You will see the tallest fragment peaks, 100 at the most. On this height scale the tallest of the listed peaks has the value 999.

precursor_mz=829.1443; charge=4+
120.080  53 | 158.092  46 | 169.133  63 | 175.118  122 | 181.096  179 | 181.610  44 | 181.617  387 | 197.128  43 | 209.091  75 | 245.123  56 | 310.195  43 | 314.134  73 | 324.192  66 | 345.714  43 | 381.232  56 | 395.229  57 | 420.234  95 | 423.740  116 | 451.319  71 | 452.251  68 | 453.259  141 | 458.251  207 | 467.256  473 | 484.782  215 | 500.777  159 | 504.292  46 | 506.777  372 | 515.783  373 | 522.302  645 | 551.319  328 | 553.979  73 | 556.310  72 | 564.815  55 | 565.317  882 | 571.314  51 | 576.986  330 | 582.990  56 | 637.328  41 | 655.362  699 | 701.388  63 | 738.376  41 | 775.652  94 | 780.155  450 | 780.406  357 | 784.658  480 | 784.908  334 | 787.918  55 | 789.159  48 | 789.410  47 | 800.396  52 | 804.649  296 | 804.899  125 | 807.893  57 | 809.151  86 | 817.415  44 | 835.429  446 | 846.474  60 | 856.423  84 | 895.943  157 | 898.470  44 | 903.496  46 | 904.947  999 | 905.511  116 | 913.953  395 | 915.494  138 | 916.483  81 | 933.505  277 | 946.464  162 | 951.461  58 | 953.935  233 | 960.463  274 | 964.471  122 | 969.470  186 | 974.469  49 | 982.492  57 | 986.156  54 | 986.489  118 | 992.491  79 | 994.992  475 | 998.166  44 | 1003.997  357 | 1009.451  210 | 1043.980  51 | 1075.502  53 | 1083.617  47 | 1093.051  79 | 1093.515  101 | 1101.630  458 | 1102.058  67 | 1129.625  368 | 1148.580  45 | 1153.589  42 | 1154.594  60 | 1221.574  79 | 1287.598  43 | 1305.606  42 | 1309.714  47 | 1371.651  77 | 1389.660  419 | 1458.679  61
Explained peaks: {"y1": 175.12, "y4": 522.30, "y5": 637.33, "y6": 738.38, "y7": 835.43, "y8": 964.47, "y9": 1093.52, "y10": 1221.57, "y12": 1389.66, "y16++": 953.94, "b3++": 324.19, "b5++": 395.23, "b6": 846.47, "b6++": 423.74, "b7": 933.51, "b7++": 467.26, "b8++": 515.78, "b9": 1129.63, "b9++": 565.32, "y1-NH3": 158.09, "y2-NH3": 245.12, "y4-H2O": 504.29, "y7-H2O": 817.42, "y8-H2O": 946.46, "y9-H2O": 1075.50, "y12-H2O": 1371.65, "y13-H3PO4": 1458.68, "y14-H3PO4++": 807.89, "y15-H3PO4++": 856.42, "y16-H3PO4++": 904.95, "y18-H3PO4++": 1043.98, "b4-NH3": 701.39, "b7-H2O": 915.49, "b7-NH3": 916.48, "b7-H2O++": 458.25, "b8-H2O++": 506.78, "b9-H2O++": 556.31, "b11-H3PO4": 1309.71, "b11-H3PO4++": 655.36, "a7": 905.51, "a9": 1101.63, "precursor-H3PO4++++": 804.65, "int PV-CO": 169.13, "int PV": 197.13, "int PTD": 314.13, "imm(F)": 120.08, "precursor-H3PO4++++ iso1": 804.90}
Candidate peptides:
1. [TMTpro]-RGEAAGSPVPT[Phospho]PPRS[Phospho]PAQEEPTDFLSR (99%)
Monoisotopic mass: 3312.5502 Da; Mass error: -0.6 ppm; Intensity explained: 56%; Cleavages seen: 16 of 26; Protein: Bcl-2-like protein 12 (BCL2L12, Q9HB09); Protein's organism: Homo sapiens; Observed mass: 3312.548 Da

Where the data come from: The sample was obtained from Homo sapiens. The sample: strain: RPE1; material: cells; tmt mix: wild type and Cdh1 mutant, barasertib and untreated. Cleaved with trypsin. Mass spectrometer Orbitrap Eclipse, fragmentation HCD.